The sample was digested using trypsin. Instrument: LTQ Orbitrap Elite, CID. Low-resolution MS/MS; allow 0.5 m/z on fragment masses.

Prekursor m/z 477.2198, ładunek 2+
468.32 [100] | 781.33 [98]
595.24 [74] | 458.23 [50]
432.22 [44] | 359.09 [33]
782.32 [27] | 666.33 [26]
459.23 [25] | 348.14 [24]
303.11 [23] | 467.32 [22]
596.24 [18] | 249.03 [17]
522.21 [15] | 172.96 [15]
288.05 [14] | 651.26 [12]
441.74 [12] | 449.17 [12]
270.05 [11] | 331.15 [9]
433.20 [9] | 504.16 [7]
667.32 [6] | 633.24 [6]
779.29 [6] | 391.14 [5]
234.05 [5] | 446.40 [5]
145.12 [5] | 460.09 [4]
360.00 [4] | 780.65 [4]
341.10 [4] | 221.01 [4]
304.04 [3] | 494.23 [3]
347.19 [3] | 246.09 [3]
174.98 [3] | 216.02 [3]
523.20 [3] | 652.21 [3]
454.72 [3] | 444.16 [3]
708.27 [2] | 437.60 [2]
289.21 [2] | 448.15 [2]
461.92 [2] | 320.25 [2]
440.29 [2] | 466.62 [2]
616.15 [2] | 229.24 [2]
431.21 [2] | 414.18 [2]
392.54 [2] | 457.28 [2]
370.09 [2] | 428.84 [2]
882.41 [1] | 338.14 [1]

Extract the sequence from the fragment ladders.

Precursor: m/z 477.2198; charge: 2+; neutral mass: 952.425 Da.

Start at 19.018 (water plus a proton) and follow the y series from the C-terminus:
y1 174.98: +155.96 = R
y2 246.09: +71.11 = A
y3 303.11: +57.02 = G
y4 432.22: +129.11 = E
y5 595.24: +163.02 = Y
y6 666.33: +71.09 = A
y7 781.33: +115.00 = D
The last y ion falls 172.10 short of MH+, which corresponds to possibly A + T, or D + G (order not shown)

The b series is read from the N-terminus and starts from a proton (1.007):
b2 172.96: +171.95 = possibly A + T, or D + G (order not shown)
b3 288.05: +115.09 = D
b4 359.09: +71.04 = A
b5 522.21: +163.12 = Y
b6 651.26: +129.05 = E
b7 708.27: +57.01 = G
b8 779.29: +71.02 = A
Difference between MH+ less water and the last b ion: 156.13 = R

The steps fix <gap 171.95>DAYEGAR, where a mass stands for residues that they leave open.

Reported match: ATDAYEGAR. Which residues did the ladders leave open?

171.95 = AT (calculated 172.085)
Its calculated mass is 952.425 Da, and the precursor gives 952.425.

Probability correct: 99%
Annotation:
145.12 → a2
172.96 → b2
174.98 → y1
246.09 → y2
270.05 → b3-18
288.05 → b3
303.11 → y3
331.15 → a4
341.10 → b4-18
359.09 → b4
360.00 → b4 M+1
391.14 → y7^2
432.22 → y4
433.20 → y4 M+1
441.74 → y8^2
468.32 → precursor-18^2
494.23 → a5
504.16 → b5-18
522.21 → b5
523.20 → b5 M+1
595.24 → y5
596.24 → y5 M+1
633.24 → b6-18
651.26 → b6
652.21 → b6 M+1
666.33 → y6
667.32 → y6 M+1
708.27 → b7
779.29 → b8
781.33 → y7
782.32 → y7 M+1